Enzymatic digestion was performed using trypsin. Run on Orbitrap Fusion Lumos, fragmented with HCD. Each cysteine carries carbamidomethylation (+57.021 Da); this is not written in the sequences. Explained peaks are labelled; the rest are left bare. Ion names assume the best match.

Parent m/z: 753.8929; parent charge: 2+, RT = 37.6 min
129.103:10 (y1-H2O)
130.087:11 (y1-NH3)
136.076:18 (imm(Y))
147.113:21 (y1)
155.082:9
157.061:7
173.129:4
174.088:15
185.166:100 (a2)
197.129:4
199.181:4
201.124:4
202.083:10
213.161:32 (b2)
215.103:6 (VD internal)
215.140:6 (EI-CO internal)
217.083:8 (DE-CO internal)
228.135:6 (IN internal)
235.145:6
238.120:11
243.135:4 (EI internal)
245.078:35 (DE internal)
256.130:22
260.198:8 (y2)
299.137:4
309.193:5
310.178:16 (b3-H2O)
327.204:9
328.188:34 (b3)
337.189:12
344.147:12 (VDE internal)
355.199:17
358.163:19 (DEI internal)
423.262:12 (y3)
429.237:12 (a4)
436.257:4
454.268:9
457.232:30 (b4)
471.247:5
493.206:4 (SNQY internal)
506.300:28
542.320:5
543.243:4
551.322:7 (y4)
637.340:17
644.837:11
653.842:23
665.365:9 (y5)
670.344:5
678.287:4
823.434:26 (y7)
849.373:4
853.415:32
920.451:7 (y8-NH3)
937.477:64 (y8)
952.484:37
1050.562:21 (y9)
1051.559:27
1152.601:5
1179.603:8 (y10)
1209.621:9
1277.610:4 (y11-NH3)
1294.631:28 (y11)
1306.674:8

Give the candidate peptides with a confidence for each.
LVDEINASNQYIK (prob. 99%)
Likely interfering peptide: NSPGTVVTDMPVYK [z=2] - b2 202.083, b3 299.137, y4 506.300, y5 637.340, y7 853.415, y8 952.484, y9 1051.559, y10 1152.601, y11 1209.621, y12 1306.674